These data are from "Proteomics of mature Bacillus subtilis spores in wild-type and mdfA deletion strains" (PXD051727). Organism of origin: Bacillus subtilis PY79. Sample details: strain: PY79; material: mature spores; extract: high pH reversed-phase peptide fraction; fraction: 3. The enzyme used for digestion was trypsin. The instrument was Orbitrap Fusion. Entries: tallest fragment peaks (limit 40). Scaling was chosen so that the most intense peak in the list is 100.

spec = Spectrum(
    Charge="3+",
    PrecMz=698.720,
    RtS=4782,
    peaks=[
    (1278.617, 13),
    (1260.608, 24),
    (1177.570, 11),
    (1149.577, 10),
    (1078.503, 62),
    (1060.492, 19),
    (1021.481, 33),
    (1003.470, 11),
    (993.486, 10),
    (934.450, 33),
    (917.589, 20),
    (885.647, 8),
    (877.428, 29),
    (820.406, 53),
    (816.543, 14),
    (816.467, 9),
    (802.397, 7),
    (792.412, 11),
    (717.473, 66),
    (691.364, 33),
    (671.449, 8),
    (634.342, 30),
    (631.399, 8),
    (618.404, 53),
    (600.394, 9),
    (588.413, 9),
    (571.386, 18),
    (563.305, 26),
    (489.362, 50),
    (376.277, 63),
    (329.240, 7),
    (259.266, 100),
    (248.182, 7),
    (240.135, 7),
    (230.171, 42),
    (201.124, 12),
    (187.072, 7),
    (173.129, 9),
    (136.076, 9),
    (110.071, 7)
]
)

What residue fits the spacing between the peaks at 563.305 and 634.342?
The gap equals 71.037 and corresponds to alanine (A), which has a residue mass of 71.037.

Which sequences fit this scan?
(tmt)-FGEAGEGGSGVTVVELK(tmt)
How sure: 99%
Runners-up: none

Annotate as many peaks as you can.
173.129 internal VT-CO; 187.072 internal GE; 201.124 internal VT; 230.171 whole tag; 376.277 y1; 489.362 y2; 563.305 b3; 600.394 y3-H2O; 618.404 y3; 634.342 b4; 691.364 b5; 717.473 y4; 792.412 a6; 802.397 b6-H2O; 816.543 y5; 820.406 b6; 877.428 b7; 917.589 y6; 934.450 b8; 993.486 a9; 1003.470 b9-H2O; 1021.481 b9; 1060.492 b10-H2O; 1078.503 b10; 1149.577 a11; 1177.570 b11; 1260.608 b12-H2O; 1278.617 b12

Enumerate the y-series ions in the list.
y1, y2, y3, y4, y5 and y6.

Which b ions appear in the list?
b3, b4, b5, b6, b7, b8, b9, b10, b11 and b12.

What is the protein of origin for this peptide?
Putative endonuclease MutS2 (mutSB, P94545), residues 769 to 785.

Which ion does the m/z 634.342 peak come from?
m/z 634.342 is assigned as b4, that is, the first 4 residues (FGEA), charge 1+.